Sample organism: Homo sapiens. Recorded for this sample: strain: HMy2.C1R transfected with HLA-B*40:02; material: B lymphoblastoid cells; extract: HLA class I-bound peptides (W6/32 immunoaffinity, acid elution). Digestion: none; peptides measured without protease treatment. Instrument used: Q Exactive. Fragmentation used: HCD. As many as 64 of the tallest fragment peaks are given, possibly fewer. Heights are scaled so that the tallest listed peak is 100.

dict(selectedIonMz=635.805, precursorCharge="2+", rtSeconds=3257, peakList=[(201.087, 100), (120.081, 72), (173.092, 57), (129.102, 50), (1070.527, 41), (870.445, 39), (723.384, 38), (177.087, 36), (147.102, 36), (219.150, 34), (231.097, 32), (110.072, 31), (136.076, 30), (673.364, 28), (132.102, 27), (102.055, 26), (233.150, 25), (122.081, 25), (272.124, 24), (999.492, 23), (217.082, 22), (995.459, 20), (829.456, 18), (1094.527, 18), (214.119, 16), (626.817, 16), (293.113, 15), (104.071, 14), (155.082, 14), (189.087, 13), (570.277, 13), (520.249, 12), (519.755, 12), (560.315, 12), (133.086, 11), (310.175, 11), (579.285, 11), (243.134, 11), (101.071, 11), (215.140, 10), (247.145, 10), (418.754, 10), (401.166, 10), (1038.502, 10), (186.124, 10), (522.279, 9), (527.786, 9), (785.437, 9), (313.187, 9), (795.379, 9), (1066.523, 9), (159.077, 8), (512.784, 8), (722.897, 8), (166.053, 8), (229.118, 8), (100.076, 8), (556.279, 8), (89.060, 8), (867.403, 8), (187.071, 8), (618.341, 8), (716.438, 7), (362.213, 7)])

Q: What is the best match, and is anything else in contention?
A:
1) AEAEFYRQVSA (near certain)

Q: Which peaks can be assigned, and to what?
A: imm. Q (101.071); imm. E (102.055); imm. F (120.081); imm. Y (136.076); y2-H2O (159.077); a2 (173.092); y2 (177.087); b2 (201.087); b3 (272.124); b4 (401.166); y5 (560.315); y6 (723.384); b7 (867.403); y7 (870.445); b8 (995.459); y8 (999.492); y9 (1070.527); b9 (1094.527)